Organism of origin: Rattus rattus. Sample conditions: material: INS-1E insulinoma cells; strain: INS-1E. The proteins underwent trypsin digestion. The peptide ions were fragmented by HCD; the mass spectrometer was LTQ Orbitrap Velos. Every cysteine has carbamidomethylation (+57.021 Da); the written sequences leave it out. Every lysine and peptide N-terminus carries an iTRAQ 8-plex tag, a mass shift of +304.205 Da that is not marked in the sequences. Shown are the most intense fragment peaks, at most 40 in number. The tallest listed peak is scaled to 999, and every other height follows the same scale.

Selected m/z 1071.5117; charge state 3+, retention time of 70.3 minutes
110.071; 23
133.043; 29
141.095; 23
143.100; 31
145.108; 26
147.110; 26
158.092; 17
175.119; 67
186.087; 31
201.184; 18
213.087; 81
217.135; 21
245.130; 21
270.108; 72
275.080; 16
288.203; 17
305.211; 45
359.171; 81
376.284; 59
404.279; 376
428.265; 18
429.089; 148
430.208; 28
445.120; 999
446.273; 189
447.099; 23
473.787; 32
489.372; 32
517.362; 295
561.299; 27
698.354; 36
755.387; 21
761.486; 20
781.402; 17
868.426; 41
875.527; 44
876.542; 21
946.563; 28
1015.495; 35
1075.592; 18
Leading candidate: VLPFNAETCNATGPDLEFSM(+15.99)HDGTIR - 0.90
Mods: oxidation on M20
Elemental formula: C131[13C]7H214N37[15N]O46S2
Calculated monoisotopic mass: 3211.5221 Da
Explained intensity: 57%
Cleavages seen: 11 of 25
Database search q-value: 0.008
Neutral mass: 3211.513 Da
Order not shown by the fragments: P3-F4, T8-M20, G23-T24
Assigned peaks: 110.071 Imm-H | 133.043 Imm-C(cam) | 158.092 y1-NH3 | 175.119 y1 | 186.087 internal NA | 213.087 internal PD | 217.135 internal PF-CO | 245.130 internal PF | 270.108 internal GPD | 275.080 internal CN | 288.203 y2 | 305.211 cleaved tag | 359.171 internal PFN | 376.284 a1 | 404.279 b1 | 428.265 y4-H2O | 430.208 internal PFNA | 446.273 y4 | 489.372 a2 | 517.362 b2 | 561.299 y5 | 698.354 y6 | 761.486 b4 | 781.402 y7-CH4SO | 868.426 y8-CH4SO | 875.527 b5 | 876.542 b5 iso1 | 946.563 b6 | 1015.495 y9-CH4SO | 1075.592 b7